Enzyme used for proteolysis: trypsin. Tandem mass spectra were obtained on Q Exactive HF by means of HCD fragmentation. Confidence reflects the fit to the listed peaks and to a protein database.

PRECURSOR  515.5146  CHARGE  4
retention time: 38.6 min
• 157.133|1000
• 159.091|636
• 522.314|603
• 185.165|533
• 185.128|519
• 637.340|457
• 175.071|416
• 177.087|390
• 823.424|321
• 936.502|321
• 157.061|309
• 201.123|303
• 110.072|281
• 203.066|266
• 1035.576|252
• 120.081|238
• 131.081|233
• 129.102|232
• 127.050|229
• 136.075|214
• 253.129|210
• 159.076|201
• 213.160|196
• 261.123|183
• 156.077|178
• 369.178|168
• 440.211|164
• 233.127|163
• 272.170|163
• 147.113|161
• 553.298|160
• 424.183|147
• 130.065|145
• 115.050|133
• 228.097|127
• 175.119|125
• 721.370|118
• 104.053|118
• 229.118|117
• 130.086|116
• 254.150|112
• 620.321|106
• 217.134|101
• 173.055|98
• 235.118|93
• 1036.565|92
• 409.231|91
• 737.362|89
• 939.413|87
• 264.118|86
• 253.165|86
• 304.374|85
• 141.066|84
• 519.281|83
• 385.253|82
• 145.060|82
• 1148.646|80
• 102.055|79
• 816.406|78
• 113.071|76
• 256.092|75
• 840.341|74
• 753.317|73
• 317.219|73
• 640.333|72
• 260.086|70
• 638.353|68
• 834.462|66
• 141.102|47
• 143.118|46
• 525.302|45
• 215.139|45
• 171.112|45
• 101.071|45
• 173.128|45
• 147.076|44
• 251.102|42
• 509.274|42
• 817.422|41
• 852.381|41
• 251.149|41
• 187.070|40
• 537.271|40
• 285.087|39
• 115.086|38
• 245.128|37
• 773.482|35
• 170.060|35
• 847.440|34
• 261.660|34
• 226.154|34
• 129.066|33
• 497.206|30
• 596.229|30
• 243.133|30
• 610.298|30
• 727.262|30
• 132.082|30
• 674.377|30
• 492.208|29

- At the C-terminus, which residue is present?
  It is histidine (H).

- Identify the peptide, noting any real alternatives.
  * LASDGTDNHLVLWDLRPH, probability 0.99

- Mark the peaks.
  157.133  a2
159.091  W immonium
522.314  y4
185.128  b2
637.340  y5
823.424  y6
936.502  y7
110.072  H immonium
1035.576  y8
253.129  y2
156.077  y1
369.178  b4-H2O
254.150  b3-H2O
235.118  y2-H2O
409.231  y3
1148.646  y9
260.086  internal SDG
261.660  y4 2+
610.298  b12-NH3 2+

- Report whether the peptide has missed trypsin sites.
  None present.

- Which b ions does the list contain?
  b2.

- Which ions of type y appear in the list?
  y1, y2, y3, y4, y5, y6, y7, y8 and y9.

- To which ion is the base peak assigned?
  m/z: 157.133 | Ion: a2 | Description: the first 2 residues (LA), charge 1+, minus CO